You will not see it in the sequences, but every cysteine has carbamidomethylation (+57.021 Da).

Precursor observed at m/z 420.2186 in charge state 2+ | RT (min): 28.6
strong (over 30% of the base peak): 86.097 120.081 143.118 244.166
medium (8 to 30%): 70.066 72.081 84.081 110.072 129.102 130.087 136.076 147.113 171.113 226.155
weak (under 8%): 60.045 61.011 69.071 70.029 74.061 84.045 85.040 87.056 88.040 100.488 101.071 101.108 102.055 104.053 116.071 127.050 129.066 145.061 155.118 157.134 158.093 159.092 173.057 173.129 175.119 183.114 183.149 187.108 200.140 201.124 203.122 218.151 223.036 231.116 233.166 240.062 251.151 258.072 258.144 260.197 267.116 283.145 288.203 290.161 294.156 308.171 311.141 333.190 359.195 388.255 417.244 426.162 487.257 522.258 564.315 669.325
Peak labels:
70.066  immonium P
84.081  immonium K-17
86.097  immonium L/I
88.040  immonium D
101.108  immonium K
120.081  immonium F
129.102  y1-18
130.087  y1-17
136.076  immonium Y
143.118  a2
147.113  y1
171.113  b2
226.155  y2-18
244.166  y2
283.145  int(FY-28)
311.141  int(FY)
359.195  y3
522.258  y4
669.325  y5
Match: GLFYDPK 0.98
Modifications: none
Mass error: +0.2 ppm
Intensity explained: 73%
Bonds covered: 5 of 6
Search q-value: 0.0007
From protein: Chitin-binding type-2 domain-containing protein (M513_07682, A0A085M2M3)
Residues: 493-499
Observed mass: 838.423 Da
Residues whose order the peaks leave open: G1-L2

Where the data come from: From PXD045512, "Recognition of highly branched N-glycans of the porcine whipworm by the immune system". The specimen is from Trichuris suis. Protein digestion was performed with trypsin. Analysis was carried out on Q Exactive.